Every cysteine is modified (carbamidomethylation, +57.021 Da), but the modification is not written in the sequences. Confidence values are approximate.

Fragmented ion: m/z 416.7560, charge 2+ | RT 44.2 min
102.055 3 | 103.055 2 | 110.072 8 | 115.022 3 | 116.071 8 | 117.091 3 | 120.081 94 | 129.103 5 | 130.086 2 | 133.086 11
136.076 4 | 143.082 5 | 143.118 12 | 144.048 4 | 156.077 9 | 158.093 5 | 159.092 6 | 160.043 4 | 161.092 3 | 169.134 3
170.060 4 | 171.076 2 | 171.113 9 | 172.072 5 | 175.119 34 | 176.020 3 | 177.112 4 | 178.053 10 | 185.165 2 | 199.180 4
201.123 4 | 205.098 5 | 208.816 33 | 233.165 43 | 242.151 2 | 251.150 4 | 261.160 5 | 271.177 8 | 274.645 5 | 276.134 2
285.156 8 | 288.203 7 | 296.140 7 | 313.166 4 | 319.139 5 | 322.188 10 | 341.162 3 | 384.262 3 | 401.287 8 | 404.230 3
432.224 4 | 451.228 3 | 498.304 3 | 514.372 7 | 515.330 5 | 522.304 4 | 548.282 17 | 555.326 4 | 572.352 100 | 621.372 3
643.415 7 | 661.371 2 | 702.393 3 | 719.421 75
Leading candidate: IFGNLLR (prob. 0.99)
Modified residues: none
Calculated monoisotopic mass: 831.4967 Da
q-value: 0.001
Observed mass: 831.497 Da
Stretches of unproven order: none
Peak annotations:
- 120.08: Imm-F
- 158.09: y1-NH3
- 172.07: GN internal
- 175.12: y1
- 205.10: FG internal
- 233.17: a2
- 261.16: b2
- 271.18: y2-NH3
- 285.16: GNL internal
- 288.20: y2
- 319.14: FGN internal
- 384.26: y3-NH3
- 401.29: y3
- 404.23: a4
- 432.22: b4
- 498.30: y4-NH3
- 515.33: y4
- 555.33: y5-NH3
- 572.35: y5
- 702.39: y6-NH3
- 719.42: y6

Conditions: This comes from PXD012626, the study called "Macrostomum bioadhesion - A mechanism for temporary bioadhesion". Sample from Macrostomum lignano. Conditions of this sample: strain: DV1; material: tail tissue; extract: deglycosylated. Digestion was done with trypsin. Acquisition: HCD on Q Exactive.